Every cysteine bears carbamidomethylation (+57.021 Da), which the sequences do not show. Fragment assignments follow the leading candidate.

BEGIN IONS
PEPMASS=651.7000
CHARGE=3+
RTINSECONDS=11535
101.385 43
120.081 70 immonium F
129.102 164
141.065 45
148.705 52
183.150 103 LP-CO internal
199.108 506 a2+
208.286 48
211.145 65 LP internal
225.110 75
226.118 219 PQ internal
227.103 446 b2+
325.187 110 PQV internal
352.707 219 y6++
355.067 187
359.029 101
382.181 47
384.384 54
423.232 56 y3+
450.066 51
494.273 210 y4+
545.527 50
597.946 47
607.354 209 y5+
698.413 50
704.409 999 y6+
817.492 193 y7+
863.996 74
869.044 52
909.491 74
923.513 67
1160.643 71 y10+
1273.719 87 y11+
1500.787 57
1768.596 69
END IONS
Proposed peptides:
1) PEPQVKLEDVLPLAFTR with an M+1 precursor 90%
PTMs: none; Molecular formula: C90H146N22O26; Theoretical neutral mass: 1951.0779 Da; Intensity explained: 72%; Source protein: Heterochromatin protein 1-binding protein 3 (HP1BP3, Q5SSJ5); Measured neutral mass: 1952.078 Da (M+1 peak)

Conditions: The material is from Homo sapiens. Experimental condition: material: peripheral blood mononuclear cells; treatment: inflammatory stimulation plus dexamethasone; extract: nuclear proteins; method: Q Exactive LC-MS/MS. Fragmentation by HCD.